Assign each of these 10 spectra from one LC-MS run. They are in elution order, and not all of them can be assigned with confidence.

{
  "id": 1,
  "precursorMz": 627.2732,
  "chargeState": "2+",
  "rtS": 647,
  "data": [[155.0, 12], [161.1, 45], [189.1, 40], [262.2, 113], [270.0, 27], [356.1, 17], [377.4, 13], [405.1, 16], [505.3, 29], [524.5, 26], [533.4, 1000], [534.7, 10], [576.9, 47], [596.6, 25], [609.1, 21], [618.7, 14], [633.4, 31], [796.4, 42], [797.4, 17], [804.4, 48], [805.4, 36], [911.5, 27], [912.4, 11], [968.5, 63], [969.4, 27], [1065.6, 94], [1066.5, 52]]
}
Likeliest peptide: TSPGDYQQDSR
Est. probability: 99%
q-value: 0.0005
Source protein: cellulase (Ccel_0755, B8I7X6)
Fragment annotation:
- 161.1: a2
- 189.1: b2
- 262.2: y2
- 505.3: y4
- 524.5: y9-H2O^2
- 533.4: y9^2
- 576.9: y10^2
- 633.4: y5
- 796.4: y6
- 797.4: y6 isotope
- 911.5: y7
- 912.4: y7 isotope
- 968.5: y8
- 969.4: y8 isotope
- 1065.6: y9
- 1066.5: y9 isotope

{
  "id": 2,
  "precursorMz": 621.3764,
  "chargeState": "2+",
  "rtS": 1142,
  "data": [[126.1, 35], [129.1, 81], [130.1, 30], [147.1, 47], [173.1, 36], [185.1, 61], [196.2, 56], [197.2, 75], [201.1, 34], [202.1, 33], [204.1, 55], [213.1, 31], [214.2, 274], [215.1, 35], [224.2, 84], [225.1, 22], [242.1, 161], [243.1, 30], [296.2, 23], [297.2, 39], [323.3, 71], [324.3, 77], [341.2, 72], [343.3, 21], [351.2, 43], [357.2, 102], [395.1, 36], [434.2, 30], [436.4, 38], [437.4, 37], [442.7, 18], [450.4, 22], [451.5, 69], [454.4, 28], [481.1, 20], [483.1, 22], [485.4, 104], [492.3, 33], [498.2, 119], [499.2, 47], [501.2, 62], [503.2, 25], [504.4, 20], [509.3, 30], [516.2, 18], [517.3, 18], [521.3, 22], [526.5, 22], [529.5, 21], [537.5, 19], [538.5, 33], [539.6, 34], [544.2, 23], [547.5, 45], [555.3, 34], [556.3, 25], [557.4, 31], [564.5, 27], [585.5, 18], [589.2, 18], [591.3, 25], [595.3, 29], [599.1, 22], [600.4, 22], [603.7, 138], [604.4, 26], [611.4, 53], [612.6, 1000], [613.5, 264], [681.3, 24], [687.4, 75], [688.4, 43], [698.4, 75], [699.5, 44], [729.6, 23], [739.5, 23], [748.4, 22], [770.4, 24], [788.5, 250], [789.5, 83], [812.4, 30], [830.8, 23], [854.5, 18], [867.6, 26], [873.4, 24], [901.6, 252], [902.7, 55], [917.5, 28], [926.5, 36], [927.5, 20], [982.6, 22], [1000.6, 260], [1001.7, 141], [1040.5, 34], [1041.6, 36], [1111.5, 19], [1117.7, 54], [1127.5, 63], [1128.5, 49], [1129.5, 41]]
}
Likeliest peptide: QIVLTSN[+0.9840]KPLK
Est. probability: 98%
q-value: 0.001
Source protein: SLH domain-containing protein (Ccel_3398, B8I1Q1)
Fragment annotation:
- 129.1: y1-H2O
- 147.1: y1
- 214.2: a2
- 224.2: b2-H2O
- 242.1: b2
- 323.3: b3-H2O
- 324.3: b3-NH3
- 341.2: b3
- 357.2: y3
- 454.4: b4
- 485.4: y4
- 555.3: b5
- 600.4: y5
- 612.6: parent-H2O^2
- 687.4: y6
- 688.4: y6 isotope
- 739.5: b7-H2O
- 770.4: y7-H2O
- 788.5: y7
- 789.5: y7 isotope
- 901.6: y8
- 902.7: y8 isotope
- 1000.6: y9
- 1001.7: y9 isotope

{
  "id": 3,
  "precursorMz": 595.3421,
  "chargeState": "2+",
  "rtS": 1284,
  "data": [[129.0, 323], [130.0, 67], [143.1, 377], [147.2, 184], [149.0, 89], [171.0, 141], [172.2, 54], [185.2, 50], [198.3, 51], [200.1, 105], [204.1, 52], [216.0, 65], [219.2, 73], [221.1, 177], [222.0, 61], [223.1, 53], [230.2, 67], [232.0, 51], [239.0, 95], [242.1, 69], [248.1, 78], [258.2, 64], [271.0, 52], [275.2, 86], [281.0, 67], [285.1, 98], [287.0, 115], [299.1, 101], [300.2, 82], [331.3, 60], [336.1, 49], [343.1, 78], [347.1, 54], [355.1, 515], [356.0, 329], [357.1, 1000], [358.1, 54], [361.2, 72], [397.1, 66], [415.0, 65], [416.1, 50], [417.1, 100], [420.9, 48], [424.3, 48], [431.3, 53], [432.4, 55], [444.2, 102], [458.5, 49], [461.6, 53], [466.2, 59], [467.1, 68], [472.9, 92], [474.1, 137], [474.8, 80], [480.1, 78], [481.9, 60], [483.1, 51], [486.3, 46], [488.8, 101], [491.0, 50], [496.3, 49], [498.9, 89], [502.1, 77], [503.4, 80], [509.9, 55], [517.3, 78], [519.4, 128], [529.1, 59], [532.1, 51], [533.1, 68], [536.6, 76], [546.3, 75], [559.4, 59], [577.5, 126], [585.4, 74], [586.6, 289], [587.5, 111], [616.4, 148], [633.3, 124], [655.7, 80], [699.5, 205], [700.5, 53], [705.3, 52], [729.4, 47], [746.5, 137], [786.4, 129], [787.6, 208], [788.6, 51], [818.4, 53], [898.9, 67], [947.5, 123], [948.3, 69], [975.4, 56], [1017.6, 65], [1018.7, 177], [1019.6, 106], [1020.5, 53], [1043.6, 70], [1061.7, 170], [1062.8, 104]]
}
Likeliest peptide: KSDLINSIATK
Est. probability: 98%
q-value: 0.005
Source protein: Histone family protein DNA-binding protein (Ccel_2424, B8I5L8)
Fragment annotation:
- 147.2: y1
- 198.3: b2-H2O
- 331.3: b3
- 432.4: y4
- 444.2: b4
- 519.4: y5
- 586.6: parent-H2O^2
- 633.3: y6
- 746.5: y7
- 1061.7: y10
- 1062.8: y10 isotope

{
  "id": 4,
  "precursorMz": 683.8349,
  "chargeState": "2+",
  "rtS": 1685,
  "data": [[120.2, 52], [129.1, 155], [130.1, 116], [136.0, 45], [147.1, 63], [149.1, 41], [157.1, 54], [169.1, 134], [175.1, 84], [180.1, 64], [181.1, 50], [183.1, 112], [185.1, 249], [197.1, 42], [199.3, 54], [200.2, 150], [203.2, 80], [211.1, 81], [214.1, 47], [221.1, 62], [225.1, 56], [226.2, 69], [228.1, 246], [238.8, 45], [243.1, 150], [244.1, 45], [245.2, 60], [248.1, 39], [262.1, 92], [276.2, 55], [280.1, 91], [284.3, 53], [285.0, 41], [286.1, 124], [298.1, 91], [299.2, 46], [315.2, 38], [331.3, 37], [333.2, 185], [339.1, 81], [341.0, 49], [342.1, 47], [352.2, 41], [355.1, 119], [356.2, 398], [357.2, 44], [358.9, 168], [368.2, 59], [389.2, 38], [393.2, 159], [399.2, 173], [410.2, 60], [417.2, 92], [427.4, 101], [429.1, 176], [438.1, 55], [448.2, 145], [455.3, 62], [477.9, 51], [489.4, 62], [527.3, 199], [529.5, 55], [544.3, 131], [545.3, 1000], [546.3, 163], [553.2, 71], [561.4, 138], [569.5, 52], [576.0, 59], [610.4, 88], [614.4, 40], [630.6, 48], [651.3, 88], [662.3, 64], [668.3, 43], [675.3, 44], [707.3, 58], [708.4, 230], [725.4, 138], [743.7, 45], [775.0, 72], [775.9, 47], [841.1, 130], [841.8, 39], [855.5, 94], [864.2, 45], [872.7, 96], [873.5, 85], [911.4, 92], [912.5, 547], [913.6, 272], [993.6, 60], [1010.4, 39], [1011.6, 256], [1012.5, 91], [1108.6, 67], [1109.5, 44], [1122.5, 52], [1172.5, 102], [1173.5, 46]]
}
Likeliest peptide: LNQVGFYPN[+0.9840]ADK
Est. probability: 99%
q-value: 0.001
Source protein: Glucanase (Ccel_0732, B8I7V4)
Fragment annotation:
- 120.2: imm F
- 129.1: y1-H2O
- 136.0: imm Y
- 147.1: y1
- 200.2: a2
- 211.1: b2-NH3
- 228.1: b2
- 245.2: y2-NH3
- 262.1: y2
- 315.2: y3-H2O
- 333.2: y3
- 339.1: b3-NH3
- 356.2: b3
- 357.2: b3 isotope
- 448.2: y4
- 455.3: b4
- 527.3: y5-H2O
- 545.3: y5
- 546.3: y5 isotope
- 708.4: y6
- 855.5: y7
- 912.5: y8
- 913.6: y8 isotope
- 1011.6: y9
- 1012.5: y9 isotope
- 1122.5: y10-NH3

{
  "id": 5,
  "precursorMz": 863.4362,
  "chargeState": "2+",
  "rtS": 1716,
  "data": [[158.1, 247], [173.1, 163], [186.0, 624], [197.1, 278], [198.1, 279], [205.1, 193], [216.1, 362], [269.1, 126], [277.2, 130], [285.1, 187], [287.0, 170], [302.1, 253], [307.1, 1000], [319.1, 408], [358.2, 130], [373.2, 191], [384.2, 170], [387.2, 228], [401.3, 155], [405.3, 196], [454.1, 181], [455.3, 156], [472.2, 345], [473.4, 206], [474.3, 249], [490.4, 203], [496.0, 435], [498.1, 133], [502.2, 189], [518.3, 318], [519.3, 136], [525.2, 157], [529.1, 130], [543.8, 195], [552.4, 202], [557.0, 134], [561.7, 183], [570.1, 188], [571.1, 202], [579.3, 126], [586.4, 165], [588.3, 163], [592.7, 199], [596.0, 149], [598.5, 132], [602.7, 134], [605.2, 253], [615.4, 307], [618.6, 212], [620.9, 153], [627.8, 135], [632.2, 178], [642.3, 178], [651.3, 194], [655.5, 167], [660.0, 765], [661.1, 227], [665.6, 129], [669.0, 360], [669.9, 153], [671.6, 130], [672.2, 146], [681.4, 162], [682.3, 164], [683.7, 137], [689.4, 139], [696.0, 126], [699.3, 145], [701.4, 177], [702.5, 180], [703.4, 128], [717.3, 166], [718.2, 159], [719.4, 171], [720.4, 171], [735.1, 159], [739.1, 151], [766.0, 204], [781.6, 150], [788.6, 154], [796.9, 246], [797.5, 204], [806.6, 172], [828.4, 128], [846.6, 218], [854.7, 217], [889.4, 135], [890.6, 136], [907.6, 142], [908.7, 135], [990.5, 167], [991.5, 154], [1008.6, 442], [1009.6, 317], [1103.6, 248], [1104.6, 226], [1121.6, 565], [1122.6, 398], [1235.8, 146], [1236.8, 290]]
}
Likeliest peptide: KYLLNSSTTINTANAD
Est. probability: 99%
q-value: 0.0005
Source protein: Endoglucanase F (celCCF, P37698)
Fragment annotation:
- 205.1: y2
- 302.1: y3-NH3
- 319.1: y3
- 387.2: b3-H2O
- 405.3: b3
- 490.4: a4
- 518.3: b4
- 519.3: b4 isotope
- 605.2: y6
- 615.4: b5-NH3
- 669.0: b12^2
- 701.4: b6-H2O
- 719.4: b6
- 806.6: b7
- 854.7: parent-H2O^2
- 889.4: b8-H2O
- 990.5: b9-H2O
- 1008.6: b9
- 1009.6: b9 isotope
- 1103.6: b10-H2O
- 1121.6: b10
- 1122.6: b10 isotope

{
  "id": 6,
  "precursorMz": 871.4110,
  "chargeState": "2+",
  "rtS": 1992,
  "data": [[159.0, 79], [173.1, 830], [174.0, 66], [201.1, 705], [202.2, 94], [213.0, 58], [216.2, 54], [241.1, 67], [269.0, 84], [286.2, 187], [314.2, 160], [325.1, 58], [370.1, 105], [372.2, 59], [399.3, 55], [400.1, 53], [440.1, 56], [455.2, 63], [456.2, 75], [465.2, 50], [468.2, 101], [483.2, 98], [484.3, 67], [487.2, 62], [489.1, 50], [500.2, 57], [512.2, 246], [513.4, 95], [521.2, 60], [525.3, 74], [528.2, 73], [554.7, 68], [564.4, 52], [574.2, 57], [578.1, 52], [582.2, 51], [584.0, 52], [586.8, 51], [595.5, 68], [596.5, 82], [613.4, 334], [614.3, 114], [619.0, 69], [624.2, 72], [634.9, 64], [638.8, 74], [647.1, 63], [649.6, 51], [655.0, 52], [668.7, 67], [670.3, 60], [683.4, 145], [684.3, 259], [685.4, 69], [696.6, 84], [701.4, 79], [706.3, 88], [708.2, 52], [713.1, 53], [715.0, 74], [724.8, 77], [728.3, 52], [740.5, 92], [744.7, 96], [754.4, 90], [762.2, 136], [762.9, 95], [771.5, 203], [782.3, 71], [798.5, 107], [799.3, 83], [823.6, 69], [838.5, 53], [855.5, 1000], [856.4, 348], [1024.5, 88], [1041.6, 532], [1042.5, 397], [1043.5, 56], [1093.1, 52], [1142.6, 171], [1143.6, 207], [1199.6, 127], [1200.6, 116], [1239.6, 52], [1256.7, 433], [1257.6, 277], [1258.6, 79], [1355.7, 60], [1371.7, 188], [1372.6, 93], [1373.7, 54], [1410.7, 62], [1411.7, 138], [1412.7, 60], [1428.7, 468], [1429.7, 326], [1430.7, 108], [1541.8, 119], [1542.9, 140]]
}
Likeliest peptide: SILGDGGTWGNATD[-18.0106]GPNK
Est. probability: 75%
Close rivals: SILGDGGTWGNAT[-18.0106]DGPNK 10%; other 15%
Source protein: cellulase (Ccel_0649, B8I7A6)
Fragment annotation, taking the likeliest candidate:
- 173.1: a2
- 201.1: b2
- 286.2: a3
- 314.2: b3
- 468.2: b5-H2O
- 512.2: y5
- 513.4: y5 isotope
- 525.3: b6-H2O
- 613.4: y6
- 614.3: y6 isotope
- 683.4: b8-H2O
- 684.3: y7
- 685.4: y7 isotope
- 701.4: b8
- 715.0: y15^2
- 771.5: y16^2
- 798.5: y8
- 838.5: y9-NH3
- 855.5: y9
- 856.4: y9 isotope
- 1024.5: y10-NH3
- 1041.6: y10
- 1042.5: y10 isotope
- 1142.6: y11
- 1199.6: y12
- 1200.6: y12 isotope
- 1239.6: y13-NH3
- 1256.7: y13
- 1257.6: y13 isotope
- 1371.7: y14
- 1372.6: y14 isotope
- 1410.7: y15-H2O
- 1411.7: y15-NH3
- 1412.7: y15-NH3 isotope
- 1428.7: y15
- 1429.7: y15 isotope
- 1541.8: y16
- 1542.9: y16 isotope

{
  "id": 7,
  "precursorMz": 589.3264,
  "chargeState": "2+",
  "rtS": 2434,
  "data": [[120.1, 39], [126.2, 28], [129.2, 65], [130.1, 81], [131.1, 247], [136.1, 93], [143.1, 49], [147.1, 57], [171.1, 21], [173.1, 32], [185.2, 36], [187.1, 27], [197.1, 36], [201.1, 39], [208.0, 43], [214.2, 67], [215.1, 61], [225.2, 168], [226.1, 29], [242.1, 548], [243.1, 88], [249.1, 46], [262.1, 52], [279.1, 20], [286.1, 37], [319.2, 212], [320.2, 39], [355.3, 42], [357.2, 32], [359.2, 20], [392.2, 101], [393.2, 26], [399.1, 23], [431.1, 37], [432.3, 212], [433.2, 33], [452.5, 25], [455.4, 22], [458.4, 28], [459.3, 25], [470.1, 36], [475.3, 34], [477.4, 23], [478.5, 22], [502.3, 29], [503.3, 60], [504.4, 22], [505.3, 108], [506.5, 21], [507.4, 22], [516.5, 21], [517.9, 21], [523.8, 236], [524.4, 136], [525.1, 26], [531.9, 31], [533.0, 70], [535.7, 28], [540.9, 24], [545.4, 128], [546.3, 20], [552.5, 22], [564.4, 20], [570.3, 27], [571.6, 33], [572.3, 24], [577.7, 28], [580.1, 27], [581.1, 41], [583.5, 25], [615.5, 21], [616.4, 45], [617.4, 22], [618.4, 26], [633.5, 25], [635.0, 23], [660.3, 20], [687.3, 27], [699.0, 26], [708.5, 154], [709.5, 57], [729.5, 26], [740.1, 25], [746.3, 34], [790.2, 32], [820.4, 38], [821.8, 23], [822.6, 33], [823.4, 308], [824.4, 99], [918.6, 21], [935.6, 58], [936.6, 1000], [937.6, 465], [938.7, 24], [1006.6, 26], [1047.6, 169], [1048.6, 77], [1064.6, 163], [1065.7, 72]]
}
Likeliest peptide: IQLN[+0.9840]YIIGDK
Est. probability: 99%
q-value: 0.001
Source protein: Uncharacterized protein (Ccel_0254, B8I561)
Fragment annotation:
- 129.2: y1-H2O
- 130.1: y1-NH3
- 136.1: imm Y
- 147.1: y1
- 214.2: a2
- 225.2: b2-NH3
- 242.1: b2
- 262.1: y2
- 319.2: y3
- 355.3: b3
- 432.3: y4
- 433.2: y4 isotope
- 523.8: y9-H2O^2
- 545.4: y5
- 546.3: y5 isotope
- 616.4: b5-NH3
- 617.4: b5-NH3 isotope
- 633.5: b5
- 708.5: y6
- 709.5: y6 isotope
- 729.5: b6-NH3
- 823.4: y7
- 824.4: y7 isotope
- 918.6: y8-H2O
- 936.6: y8
- 937.6: y8 isotope
- 1047.6: y9-NH3
- 1048.6: y9-NH3 isotope
- 1064.6: y9
- 1065.7: y9 isotope

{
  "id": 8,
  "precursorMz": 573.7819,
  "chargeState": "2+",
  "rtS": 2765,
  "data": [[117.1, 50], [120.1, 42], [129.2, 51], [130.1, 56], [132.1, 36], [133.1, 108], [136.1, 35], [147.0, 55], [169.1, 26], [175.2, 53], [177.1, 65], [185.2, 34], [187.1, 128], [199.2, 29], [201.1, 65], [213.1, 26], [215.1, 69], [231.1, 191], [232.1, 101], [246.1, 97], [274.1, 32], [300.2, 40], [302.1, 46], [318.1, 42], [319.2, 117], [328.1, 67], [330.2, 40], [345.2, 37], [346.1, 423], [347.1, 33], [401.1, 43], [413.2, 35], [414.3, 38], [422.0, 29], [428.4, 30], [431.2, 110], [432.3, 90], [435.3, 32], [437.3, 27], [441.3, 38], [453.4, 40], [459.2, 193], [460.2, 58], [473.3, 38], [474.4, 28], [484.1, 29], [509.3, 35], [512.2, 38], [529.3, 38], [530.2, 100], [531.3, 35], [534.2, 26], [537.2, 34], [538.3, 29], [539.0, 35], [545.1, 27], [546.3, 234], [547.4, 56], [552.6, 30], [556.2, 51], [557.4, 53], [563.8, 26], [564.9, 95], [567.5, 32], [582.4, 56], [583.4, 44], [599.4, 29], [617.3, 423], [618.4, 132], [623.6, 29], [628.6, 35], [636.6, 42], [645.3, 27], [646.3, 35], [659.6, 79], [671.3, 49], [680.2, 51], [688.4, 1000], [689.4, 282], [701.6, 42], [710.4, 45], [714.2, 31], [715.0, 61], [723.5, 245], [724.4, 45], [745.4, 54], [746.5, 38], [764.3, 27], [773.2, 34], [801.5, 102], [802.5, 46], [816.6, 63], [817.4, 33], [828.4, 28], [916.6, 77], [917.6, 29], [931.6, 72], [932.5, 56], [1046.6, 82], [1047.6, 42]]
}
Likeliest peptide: [+27.9949]-MADIAANLSGR
Est. probability: 75%
Close rivals: other 25%
Fragment annotation:
- 132.1: a1
- 175.2: y1
- 213.1: b2-H2O
- 215.1: y2-NH3
- 231.1: b2
- 318.1: a3
- 319.2: y3
- 328.1: b3-H2O
- 346.1: b3
- 414.3: y4-H2O
- 431.2: a4
- 432.3: y4
- 441.3: b4-H2O
- 459.2: b4
- 460.2: b4 isotope
- 512.2: b5-H2O
- 529.3: y5-NH3
- 530.2: b5
- 531.3: b5 isotope
- 546.3: y5
- 547.4: y5 isotope
- 564.9: parent-H2O^2
- 599.4: y6-H2O
- 617.3: y6
- 618.4: y6 isotope
- 671.3: y7-NH3
- 688.4: y7
- 689.4: y7 isotope
- 801.5: y8
- 802.5: y8 isotope
- 828.4: b8

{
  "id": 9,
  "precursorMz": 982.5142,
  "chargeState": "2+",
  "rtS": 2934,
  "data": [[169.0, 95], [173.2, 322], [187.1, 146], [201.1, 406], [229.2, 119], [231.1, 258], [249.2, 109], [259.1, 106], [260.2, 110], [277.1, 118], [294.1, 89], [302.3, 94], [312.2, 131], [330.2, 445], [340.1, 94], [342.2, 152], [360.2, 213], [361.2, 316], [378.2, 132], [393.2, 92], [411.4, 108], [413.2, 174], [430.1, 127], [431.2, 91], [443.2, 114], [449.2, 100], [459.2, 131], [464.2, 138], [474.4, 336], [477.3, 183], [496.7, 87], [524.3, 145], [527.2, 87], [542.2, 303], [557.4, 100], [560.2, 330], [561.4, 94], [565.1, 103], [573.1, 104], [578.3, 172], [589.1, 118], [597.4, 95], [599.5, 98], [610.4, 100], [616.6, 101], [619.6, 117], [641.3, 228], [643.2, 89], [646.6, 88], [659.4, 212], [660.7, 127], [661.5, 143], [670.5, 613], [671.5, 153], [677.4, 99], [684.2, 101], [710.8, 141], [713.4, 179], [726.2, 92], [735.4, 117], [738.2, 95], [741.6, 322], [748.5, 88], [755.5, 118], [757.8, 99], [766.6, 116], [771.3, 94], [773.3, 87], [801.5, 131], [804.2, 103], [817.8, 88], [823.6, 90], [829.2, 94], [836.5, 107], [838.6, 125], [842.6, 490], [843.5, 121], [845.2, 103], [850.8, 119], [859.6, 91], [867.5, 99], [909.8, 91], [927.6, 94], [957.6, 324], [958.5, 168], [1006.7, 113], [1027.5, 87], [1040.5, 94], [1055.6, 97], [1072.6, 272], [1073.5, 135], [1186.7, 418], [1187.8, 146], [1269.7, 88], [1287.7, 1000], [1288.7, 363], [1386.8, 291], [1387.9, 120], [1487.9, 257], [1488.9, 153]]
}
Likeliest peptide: TVEFTVTNDN[+0.9840]TAPVLTLK
Est. probability: 95%
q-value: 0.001
Source protein: SLH domain-containing protein (Ccel_3398, B8I1Q1)
Fragment annotation:
- 173.2: a2
- 201.1: b2
- 260.2: y2
- 302.3: a3
- 312.2: b3-H2O
- 330.2: b3
- 361.2: y3
- 449.2: a4
- 459.2: b4-H2O
- 474.4: y4
- 477.3: b4
- 560.2: b5-H2O
- 561.4: b5-H2O isotope
- 578.3: b5
- 659.4: b6-H2O
- 670.5: y6
- 671.5: y6 isotope
- 677.4: b6
- 741.6: y7
- 842.6: y8
- 843.5: y8 isotope
- 957.6: y9
- 958.5: y9 isotope
- 1055.6: y10-NH3
- 1072.6: y10
- 1073.5: y10 isotope
- 1186.7: y11
- 1187.8: y11 isotope
- 1269.7: y12-H2O
- 1287.7: y12
- 1288.7: y12 isotope
- 1386.8: y13
- 1387.9: y13 isotope
- 1487.9: y14
- 1488.9: y14 isotope

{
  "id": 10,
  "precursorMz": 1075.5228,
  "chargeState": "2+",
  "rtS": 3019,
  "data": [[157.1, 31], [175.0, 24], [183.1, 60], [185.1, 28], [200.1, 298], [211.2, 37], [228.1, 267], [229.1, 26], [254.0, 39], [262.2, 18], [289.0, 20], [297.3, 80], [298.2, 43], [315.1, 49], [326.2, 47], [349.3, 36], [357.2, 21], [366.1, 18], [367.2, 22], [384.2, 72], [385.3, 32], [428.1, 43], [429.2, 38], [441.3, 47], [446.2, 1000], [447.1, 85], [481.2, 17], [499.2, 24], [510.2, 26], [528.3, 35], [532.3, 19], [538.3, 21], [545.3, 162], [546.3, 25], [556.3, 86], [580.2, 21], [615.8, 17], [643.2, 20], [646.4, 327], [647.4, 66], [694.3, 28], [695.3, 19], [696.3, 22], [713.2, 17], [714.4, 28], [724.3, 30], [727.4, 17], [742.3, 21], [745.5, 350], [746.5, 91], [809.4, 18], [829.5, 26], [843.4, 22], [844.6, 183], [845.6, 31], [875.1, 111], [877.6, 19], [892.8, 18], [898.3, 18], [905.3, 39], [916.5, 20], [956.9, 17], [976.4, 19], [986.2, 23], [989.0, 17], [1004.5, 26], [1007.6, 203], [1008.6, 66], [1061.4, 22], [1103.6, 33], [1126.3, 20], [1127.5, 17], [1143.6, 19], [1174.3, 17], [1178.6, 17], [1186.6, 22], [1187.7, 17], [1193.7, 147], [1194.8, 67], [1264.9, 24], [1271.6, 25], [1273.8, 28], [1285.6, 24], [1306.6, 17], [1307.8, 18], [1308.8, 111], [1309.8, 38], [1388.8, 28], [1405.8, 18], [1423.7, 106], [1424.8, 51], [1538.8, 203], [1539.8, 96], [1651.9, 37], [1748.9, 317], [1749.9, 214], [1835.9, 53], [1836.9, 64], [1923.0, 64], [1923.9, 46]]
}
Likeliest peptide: NLSSPIDN[+0.9840]DWYVVTVPSSR
Est. probability: 98%
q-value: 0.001
Source protein: Peptidase domain protein (Ccel_2583, B8I6R9)
Fragment annotation:
- 157.1: y1-H2O
- 175.0: y1
- 200.1: a2
- 211.2: b2-NH3
- 228.1: b2
- 262.2: y2
- 297.3: b3-H2O
- 315.1: b3
- 349.3: y3
- 384.2: b4-H2O
- 446.2: y4
- 447.1: y4 isotope
- 499.2: b5
- 528.3: y5-NH3
- 545.3: y5
- 546.3: y5 isotope
- 646.4: y6
- 647.4: y6 isotope
- 745.5: y7
- 746.5: y7 isotope
- 844.6: y8
- 845.6: y8 isotope
- 875.1: y15^2
- 1007.6: y9
- 1008.6: y9 isotope
- 1143.6: b10
- 1193.7: y10
- 1194.8: y10 isotope
- 1306.6: b11
- 1308.8: y11
- 1309.8: y11 isotope
- 1388.8: b12-NH3
- 1423.7: y12
- 1424.8: y12 isotope
- 1538.8: y13
- 1539.8: y13 isotope
- 1651.9: y14
- 1748.9: y15
- 1749.9: y15 isotope
- 1835.9: y16
- 1836.9: y16 isotope
- 1923.0: y17
- 1923.9: y17 isotope

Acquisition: Cell pellets lysed in SDS/DTT buffer at 60 °C, TCA/acetone precipitation, filter-aided sample preparation with Trypsin/LysC digestion; 2D-LC-MS/MS, label-free, on an Orbitrap instrument. Sample details: organism: Ruminiclostridium cellulolyticum + Desulfovibrio vulgaris + Methanospirillum hungatei + Methanosaeta concilii; strain: H10 + Hildenborough + JF-1 + GP6; material: cells (quad-culture cell pellet); medium: modified VM medium with 10 g/L cellulose. Proteins were proteolysed with trypsin. Which instrument and fragmentation? LTQ Orbitrap Elite and HCD. Fragments were measured at unit resolution, so match them within 0.5 m/z.